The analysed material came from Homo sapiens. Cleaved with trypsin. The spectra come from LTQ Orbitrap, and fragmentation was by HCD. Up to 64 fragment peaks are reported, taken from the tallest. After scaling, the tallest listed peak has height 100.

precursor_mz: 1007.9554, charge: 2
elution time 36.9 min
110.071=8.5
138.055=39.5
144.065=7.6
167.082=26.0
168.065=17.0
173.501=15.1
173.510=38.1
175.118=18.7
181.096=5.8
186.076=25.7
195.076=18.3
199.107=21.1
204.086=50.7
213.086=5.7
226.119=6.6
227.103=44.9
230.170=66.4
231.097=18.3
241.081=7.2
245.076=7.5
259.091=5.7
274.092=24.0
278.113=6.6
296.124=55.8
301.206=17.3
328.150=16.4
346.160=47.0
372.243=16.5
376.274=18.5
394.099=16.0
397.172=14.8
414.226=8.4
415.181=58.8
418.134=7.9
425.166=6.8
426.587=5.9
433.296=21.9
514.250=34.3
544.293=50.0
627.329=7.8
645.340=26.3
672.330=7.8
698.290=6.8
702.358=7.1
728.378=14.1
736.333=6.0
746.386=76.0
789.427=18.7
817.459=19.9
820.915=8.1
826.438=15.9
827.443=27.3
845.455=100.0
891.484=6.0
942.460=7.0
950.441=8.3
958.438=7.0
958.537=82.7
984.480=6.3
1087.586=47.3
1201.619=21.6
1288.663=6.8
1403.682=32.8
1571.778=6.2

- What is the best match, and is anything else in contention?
  [+229.1629]-AAGDTTVIENSDVS[+79.9663]PET
Confidence: high

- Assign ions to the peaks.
  int. PE-CO 199.11
int. PE 227.10
cleaved tag 230.17
y2-H2O 231.10
b1 301.21
y3-H2O 328.15
y3 346.16
b2 372.24
int. S[+79.9663]PE 394.10
y4-H3PO4 415.18
y5-H3PO4 514.25
b4 544.29
b5-H2O 627.33
b5 645.34
b6-H2O 728.38
b6 746.39
a7 817.46
b7-H2O 827.44
b7 845.46
b8 958.54
b9 1087.59
b10 1201.62
b11 1288.66
b12 1403.68
b14-H3PO4 1571.78

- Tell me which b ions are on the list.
  b1, b2, b4, b5, b6, b7, b8, b9, b10, b11 and b12.

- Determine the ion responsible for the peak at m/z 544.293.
  Ion: b4. m/z: 544.293. Corresponds to the first 4 residues (AAGD), charge 1+.

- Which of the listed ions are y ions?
  y3.